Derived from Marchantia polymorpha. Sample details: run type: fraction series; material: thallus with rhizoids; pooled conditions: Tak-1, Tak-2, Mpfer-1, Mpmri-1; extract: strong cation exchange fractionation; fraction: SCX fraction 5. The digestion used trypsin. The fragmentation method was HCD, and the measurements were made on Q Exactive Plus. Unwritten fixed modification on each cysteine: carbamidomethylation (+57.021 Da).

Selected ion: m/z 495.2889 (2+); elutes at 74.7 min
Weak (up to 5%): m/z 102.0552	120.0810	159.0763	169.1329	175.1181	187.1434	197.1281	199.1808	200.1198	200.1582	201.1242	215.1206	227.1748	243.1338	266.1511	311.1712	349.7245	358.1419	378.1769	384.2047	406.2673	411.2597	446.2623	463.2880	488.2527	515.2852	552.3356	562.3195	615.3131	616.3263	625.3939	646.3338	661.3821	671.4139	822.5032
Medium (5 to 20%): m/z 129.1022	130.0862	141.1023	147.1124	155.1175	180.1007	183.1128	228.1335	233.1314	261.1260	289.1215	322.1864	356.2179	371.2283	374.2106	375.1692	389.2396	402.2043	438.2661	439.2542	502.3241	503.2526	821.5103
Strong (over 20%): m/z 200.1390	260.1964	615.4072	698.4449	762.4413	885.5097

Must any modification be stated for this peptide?
Yes. Modification list: oxidation on M3.

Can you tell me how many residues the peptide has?
Length: 8 residues.

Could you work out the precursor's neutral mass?
Computed: 988.563 Da. Method: (m/z − 1.00728) × 2.

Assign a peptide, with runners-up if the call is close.
NIM[Oxidation]LIELK (high, 99%)

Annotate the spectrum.
102.0552 imm(E), 129.1022 y1-H2O+, 130.0862 y1-NH3+, 147.1124 y1+, 199.1808 internal-LI-CO, 200.1390 a2+, 227.1748 internal-LI, 228.1335 b2+, 233.1314 internal-IM[Oxidation]-CO, 243.1338 internal-IE, 260.1964 y2+, 261.1260 internal-IM[Oxidation], 311.1712 b3-CH4SO+, 356.2179 internal-LIE, 358.1419 b3-NH3+, 371.2283 y3-H2O+, 374.2106 internal-IM[Oxidation]L, 375.1692 b3+, 389.2396 y3+, 406.2673 y7-CH4SO++, 438.2661 y7++, 463.2880 precursor-CH4SO++, 488.2527 b4+, 502.3241 y4+, 503.2526 internal-M[Oxidation]LIE, 615.4072 y5+, 698.4449 y6-CH4SO+, 762.4413 y6+

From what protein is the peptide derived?
CTLH domain-containing protein (AXG93_392s1340, A0A176WRY7), residues 141 to 148; it is shared, with other genes numbering 1.

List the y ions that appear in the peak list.
y1, y2, y3, y4, y5, y6 and y7.